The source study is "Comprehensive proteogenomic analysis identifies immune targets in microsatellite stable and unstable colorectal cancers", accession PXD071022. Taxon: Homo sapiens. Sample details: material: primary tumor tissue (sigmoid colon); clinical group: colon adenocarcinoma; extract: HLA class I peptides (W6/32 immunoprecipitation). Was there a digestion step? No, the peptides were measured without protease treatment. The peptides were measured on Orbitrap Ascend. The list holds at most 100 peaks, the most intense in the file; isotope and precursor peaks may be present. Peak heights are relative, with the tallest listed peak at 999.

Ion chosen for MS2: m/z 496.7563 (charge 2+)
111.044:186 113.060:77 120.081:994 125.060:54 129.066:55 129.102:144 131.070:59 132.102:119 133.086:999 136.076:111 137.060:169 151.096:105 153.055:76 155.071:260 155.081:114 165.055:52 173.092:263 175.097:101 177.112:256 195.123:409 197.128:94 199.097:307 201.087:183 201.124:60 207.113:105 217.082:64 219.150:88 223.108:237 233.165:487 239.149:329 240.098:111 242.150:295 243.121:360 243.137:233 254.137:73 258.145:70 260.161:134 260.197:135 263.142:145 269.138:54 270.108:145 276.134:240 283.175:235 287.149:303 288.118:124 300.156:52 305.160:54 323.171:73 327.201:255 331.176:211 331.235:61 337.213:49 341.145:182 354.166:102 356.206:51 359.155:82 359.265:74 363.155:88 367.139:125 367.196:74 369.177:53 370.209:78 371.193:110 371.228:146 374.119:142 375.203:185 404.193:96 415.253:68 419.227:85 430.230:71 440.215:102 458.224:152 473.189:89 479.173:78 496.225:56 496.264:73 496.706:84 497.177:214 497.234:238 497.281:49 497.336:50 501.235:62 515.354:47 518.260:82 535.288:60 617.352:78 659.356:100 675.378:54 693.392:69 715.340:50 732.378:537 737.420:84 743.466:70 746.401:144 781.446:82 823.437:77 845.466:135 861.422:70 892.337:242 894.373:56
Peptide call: AESAVFQQL
ID confidence: secure
Elemental formula: C44H69N11O15
Theoretical neutral mass: 991.4975 Da
Share of listed intensity explained: 25%
Protein's organism: Homo sapiens
Observed mass: 991.498 Da
Peak assignments:
132.102	y1
260.161	y2
535.288	y4
201.087	b2
288.118	b3
359.155	b4
458.224	b5
242.150	y2-H2O
243.137	y2-NH3
370.209	y3-H2O
371.193	y3-NH3
518.260	y4-NH3
270.108	b3-H2O
341.145	b4-H2O
440.215	b5-H2O
715.340	b7-H2O
173.092	a2
430.230	a5
258.145	int SAV
375.203	int VFQ
404.193	int FQQ
120.081	F immonium